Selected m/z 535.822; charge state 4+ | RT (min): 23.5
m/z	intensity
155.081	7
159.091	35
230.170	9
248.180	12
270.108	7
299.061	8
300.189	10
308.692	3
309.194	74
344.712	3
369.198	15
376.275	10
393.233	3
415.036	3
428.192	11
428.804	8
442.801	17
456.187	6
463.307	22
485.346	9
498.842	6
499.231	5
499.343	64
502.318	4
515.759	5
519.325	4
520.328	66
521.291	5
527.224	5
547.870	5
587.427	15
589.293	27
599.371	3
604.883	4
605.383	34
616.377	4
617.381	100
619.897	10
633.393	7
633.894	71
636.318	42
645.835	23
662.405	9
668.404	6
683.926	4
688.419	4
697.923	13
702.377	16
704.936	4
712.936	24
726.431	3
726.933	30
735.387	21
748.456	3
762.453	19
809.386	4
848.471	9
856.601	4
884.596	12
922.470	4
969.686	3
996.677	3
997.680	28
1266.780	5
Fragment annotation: 155.081 is int PG, 159.091 is imm. W, 230.170 is cleaved tag, 270.108 is int PN[+0.9840]G, 300.189 is y4-18^2, 309.194 is y4^2, 344.712 is y5^2, 376.275 is y1, 442.801 is b4^2, 456.187 is int PN[+0.9840]GW, 463.307 is y2, 499.343 is b5^2, 502.318 is y3-18, 520.328 is y3, 527.224 is int PN[+0.9840]GWA, 547.870 is b6^2, 587.427 is b1, 599.371 is y4-18, 605.383 is b7^2, 617.381 is y4, 633.894 is b8^2, 688.419 is y5, 726.933 is b9^2, 762.453 is b10^2, 856.601 is a4, 884.596 is b4, 969.686 is a5, 997.680 is b5, 1266.780 is b8
Likeliest peptide: [+229.1629]-K[+229.1629]PSILPN[+0.9840]GWAPGSK[+229.1629]
Probability: 98%
PTMs: a TMT 6/10/11-plex tag on the N-terminus, a TMT 6/10/11-plex tag on K1, deamidation on N7 and a TMT 6/10/11-plex tag on K14 | Molecular formula: C91[13C]12H165N20[15N]3O25 | Matched intensity: 67% | Protein match: Tyrosinase copper-binding domain-containing protein (CTHT_0018720, G0S2W4) | Residues: 87-100 | Order not shown by the fragments: P2-I4

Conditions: The specimen is from Thermochaetoides thermophila. Sample details: strain: CGMCC 3.17990; material: mycelium; medium: CCM medium; time: 3 days growth; temperature: 30, 50 and 55 °C mixed in one TMT set; fraction: 5. Proteins were digested with trypsin. Instrument: Q Exactive Plus, HCD.